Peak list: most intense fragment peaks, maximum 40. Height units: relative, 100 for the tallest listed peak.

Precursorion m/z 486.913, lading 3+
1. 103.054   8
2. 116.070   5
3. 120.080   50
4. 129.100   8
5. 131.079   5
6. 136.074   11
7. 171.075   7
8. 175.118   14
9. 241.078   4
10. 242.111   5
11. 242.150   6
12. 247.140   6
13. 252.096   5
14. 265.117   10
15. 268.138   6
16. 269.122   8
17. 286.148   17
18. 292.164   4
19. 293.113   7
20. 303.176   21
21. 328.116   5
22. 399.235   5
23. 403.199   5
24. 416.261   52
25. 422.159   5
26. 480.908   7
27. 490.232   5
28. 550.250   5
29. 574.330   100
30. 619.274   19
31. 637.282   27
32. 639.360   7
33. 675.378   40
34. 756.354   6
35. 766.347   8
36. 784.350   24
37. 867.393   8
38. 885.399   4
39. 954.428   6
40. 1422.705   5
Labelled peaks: immonium F at 120.08; immonium Y at 136.07; y1 at 175.12; internal LQ at 242.15; internal YE-CO at 265.12; y2-NH3 at 286.15; b2 at 292.16; internal YE at 293.11; y2 at 303.18; y3-NH3 at 399.24; b3-H2O at 403.20; y3 at 416.26; internal YEE at 422.16; precursor-H2O^3+ at 480.91; b4 at 550.25; y5 at 574.33; b5-H2O at 619.27; b5 at 637.28; y6 at 675.38; a6 at 756.35; b6-H2O at 766.35; b6 at 784.35; b7-H2O at 867.39; b7 at 885.40; b8-H2O at 954.43
Best hit: KYEESFTSALQR, secure
Calculated mass: 1457.7151 Da; Cleavages seen: 8 of 11; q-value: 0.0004; Neutral mass: 1457.717 Da

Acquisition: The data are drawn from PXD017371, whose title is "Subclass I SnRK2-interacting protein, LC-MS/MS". The sample derives from Arabidopsis thaliana. Sample details: material: seedlings, GFP immunoprecipitate; extract: anti-GFP co-immunoprecipitation. Protease: trypsin. Data were collected on TripleTOF 5600.